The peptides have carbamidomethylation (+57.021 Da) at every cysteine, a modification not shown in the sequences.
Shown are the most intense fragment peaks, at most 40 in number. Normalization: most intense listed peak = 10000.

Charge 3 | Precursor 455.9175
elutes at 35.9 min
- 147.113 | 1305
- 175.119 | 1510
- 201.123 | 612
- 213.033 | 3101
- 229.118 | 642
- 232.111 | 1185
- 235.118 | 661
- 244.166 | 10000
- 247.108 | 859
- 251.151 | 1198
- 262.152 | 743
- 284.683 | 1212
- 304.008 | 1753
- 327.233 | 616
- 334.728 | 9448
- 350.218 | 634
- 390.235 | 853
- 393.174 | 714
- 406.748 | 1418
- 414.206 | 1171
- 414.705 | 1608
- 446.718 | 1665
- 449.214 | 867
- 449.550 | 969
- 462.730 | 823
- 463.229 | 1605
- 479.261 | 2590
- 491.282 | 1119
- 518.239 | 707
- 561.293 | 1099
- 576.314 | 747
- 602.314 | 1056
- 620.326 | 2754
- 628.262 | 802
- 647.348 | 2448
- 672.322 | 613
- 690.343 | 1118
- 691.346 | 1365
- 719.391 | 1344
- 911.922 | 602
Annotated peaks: 147.113 is y1 +K | 390.235 is y4 +SGV | 491.282 is y5 +T | 620.326 is y6 +E | 719.391 is y7 +V | 251.151 is b2 +LH | 350.218 is b3 +V | 479.261 is b4 +E | 576.314 is b5 +P | 647.348 is b6 +A | 602.314 is y6-H2O | 463.229 is HVEP internal
Possible peptides:
1. LHVEPAVETSGVK - 0.99
Modified residues: none; Formula: C60H100N16O20; Theoretical neutral mass: 1364.7300 Da; Mass error: +0.5 ppm; Explained intensity: 27%; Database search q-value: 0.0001

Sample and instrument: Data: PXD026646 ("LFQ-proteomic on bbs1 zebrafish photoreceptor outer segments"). The sample was taken from Danio rerio. Proteins were digested with trypsin. Setup: Q Exactive HF, HCD.